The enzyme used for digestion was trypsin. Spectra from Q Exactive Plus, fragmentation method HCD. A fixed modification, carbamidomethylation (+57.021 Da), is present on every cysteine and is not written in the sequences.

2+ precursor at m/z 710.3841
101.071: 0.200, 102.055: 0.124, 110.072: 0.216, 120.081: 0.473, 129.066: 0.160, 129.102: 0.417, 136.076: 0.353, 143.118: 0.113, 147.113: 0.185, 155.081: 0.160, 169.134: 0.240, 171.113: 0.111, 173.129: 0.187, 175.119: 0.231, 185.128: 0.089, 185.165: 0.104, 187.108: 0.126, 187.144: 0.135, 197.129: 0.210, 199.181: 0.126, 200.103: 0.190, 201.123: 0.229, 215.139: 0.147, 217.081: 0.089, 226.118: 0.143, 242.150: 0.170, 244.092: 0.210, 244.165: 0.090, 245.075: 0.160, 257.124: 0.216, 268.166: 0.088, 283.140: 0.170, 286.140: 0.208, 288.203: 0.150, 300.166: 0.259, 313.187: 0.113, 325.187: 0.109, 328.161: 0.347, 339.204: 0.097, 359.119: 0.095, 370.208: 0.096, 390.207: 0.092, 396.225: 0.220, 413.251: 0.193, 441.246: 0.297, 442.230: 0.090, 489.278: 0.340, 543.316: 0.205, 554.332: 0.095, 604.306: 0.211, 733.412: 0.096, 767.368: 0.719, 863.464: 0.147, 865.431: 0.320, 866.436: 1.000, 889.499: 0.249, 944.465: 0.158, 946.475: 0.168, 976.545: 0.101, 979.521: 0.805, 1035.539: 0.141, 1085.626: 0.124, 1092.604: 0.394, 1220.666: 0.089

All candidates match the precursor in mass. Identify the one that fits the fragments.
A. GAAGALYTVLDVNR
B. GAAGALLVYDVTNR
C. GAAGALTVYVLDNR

Candidate B, GAAGALLVYDVTNR. The number of matched b and y ions is 10 for A, 15 for B and 9 for C.

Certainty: 99%
Labelled peaks: {"866.436": "y7", "979.521": "y8", "767.368": "y6", "1092.604": "y9", "136.076": "immonium Y", "328.161": "b5", "489.278": "y4", "441.246": "b6", "300.166": "a5", "175.119": "y1", "201.123": "internal VT", "257.124": "b4", "604.306": "y5", "101.071": "a2", "413.251": "a6", "200.103": "b3", "173.129": "internal VT-CO", "242.150": "internal GAL", "129.066": "b2", "313.187": "internal AGAL", "554.332": "b7", "390.207": "y3", "1220.666": "y11", "185.128": "internal AL"}